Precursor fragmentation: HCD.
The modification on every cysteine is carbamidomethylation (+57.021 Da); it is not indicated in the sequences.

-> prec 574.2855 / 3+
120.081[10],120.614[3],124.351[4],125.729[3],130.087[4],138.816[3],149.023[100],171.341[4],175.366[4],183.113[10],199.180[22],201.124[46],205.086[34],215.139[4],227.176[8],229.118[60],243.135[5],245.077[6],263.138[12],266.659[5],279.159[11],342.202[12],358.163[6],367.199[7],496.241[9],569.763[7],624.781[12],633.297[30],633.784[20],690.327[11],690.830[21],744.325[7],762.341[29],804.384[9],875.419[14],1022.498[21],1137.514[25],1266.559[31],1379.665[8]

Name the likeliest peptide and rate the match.
LDLLEDFLEHEGYK
Estimated confidence: 0.99
Lower-ranked matches: n/a

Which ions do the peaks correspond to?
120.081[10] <F immonium>,120.614[3] <n/a>,124.351[4] <n/a>,125.729[3] <n/a>,130.087[4] <y1-NH3>,138.816[3] <n/a>,149.023[100] <n/a>,171.341[4] <n/a>,175.366[4] <n/a>,183.113[10] <n/a>,199.180[22] <internal-LL-CO>,201.124[46] <a2>,205.086[34] <n/a>,215.139[4] <internal-LE-CO>,227.176[8] <internal-LL>,229.118[60] <b2>,243.135[5] <internal-LE>,245.077[6] <internal-ED>,263.138[12] <n/a>,266.659[5] <n/a>,279.159[11] <n/a>,342.202[12] <b3>,358.163[6] <internal-LED>,367.199[7] <y3>,496.241[9] <y4>,569.763[7] <n/a>,624.781[12] <y10-H2O++>,633.297[30] <y5>,633.784[20] <y10++>,690.327[11] <y11++>,690.830[21] <n/a>,744.325[7] <y6-H2O>,762.341[29] <y6>,804.384[9] <y13++>,875.419[14] <y7>,1022.498[21] <y8>,1137.514[25] <y9>,1266.559[31] <y10>,1379.665[8] <y11>

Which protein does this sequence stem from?
Chromodomain-helicase-DNA-binding protein 4 (CHD4, Q14839), residues 1079 to 1092.

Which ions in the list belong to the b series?
b2 and b3.

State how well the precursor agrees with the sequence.
The error is -0.5 ppm, given a calculated m/z of 574.2858.